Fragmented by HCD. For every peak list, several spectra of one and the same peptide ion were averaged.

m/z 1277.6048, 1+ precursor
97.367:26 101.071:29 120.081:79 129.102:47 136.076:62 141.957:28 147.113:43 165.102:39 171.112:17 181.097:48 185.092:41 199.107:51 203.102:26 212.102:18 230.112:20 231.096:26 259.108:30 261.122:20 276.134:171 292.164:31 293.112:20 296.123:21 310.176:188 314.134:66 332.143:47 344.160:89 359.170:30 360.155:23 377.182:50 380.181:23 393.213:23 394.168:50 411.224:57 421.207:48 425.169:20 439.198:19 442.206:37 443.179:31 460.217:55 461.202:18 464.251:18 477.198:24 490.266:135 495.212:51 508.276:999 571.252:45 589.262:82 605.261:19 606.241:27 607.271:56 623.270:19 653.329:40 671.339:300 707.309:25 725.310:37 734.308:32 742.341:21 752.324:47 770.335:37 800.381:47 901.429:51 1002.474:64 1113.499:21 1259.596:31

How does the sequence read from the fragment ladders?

Precursor m/z 1277.6048 at 1+ works out to 1276.598 Da neutral mass.

y series read C-terminus first; origin at water plus a proton (19.018):
y1 147.113: +128.095 = K
y2 310.176: +163.063 = Y
y3 411.224: +101.048 = T
y4 508.276: +97.052 = P
y5 671.339: +163.063 = Y
y6 800.381: +129.042 = E
y7 901.429: +101.048 = T
y8 1002.474: +101.045 = T
Mass difference, last y ion to MH+: 275.13 = tentatively F + Q, or K + M(+15.99), order unknown

b series, N-terminal residue first, counted from a proton (1.007):
b2 276.134: +275.127 = tentatively F + Q, or K + M(+15.99), order unknown
b3 377.182: +101.048 = T
b5 607.271: +230.089 = tentatively E + T, or M + V, order unknown
b6 770.335: +163.064 = Y

Partial sequence: <275.127>TTEYPTYK.

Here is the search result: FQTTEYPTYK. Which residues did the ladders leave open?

The gap of 275.127 is FQ, calculated 275.127.
Calculated mass 1276.598 Da; observed 1276.598 Da.

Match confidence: confident, 99%
Peaks accounted for: y1 147.11; y2 310.18; y3 411.22; y4 508.28; y5 671.34; y6 800.38; y7 901.43; y8 1002.47; b2 276.13; b3 377.18; b5 607.27; b6 770.34; y1-H2O 129.10; y2-H2O 292.16; y3-H2O 393.21; y4-H2O 490.27; y5-H2O 653.33; b5-H2O 589.26; b6-H2O 752.32; a6 742.34; parent-H2O 1259.60; int. PT-CO 171.11; int. PT-H2O 181.10; int. TT-H2O 185.09; int. PT 199.11; int. TT 203.10; int. QT-H2O 212.10; int. QT 230.11; int. TE 231.10; int. YP 261.12; int. EY 293.11; int. TTE-H2O 314.13; int. TTE 332.14; int. TTEY 495.21; Q immonium 101.07; F immonium 120.08; Y immonium 136.08